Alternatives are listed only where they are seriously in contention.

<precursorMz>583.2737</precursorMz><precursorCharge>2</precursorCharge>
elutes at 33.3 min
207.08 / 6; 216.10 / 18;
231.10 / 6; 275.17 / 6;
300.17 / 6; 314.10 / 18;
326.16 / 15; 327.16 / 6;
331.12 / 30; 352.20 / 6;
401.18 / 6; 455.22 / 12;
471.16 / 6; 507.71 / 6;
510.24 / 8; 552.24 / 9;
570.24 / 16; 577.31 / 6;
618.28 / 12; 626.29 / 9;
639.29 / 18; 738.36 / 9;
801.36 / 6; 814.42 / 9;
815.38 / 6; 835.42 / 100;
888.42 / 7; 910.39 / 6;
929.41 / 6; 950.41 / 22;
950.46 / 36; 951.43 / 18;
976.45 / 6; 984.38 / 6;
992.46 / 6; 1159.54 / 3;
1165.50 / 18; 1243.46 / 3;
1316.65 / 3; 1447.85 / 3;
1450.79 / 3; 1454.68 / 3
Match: SQDPVEEYAK
Estimated probability: 90%
Chemical formula: C50H76N12O20
Calculated monoisotopic mass: 1164.5299 Da
Matched intensity: 47%
Cleavages seen: 5 of 9
Residues the ladder does not order: S1-Q2, E7-K10
Peak assignments:
- y4, 510.24
- y5, 639.29
- y6, 738.36
- y7, 835.42
- y8, 950.46
- b2, 216.10
- b3, 331.12
- b3-NH3, 314.10

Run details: Derived from Oncorhynchus mykiss. Conditions of this sample: material: posterior intestinal mucosa; treatment: mock exposure (sterile tryptic soya broth); time: 3 days post exposure; extract: FASP tryptic digest. Digested with trypsin. The instrument used was TripleTOF 5600.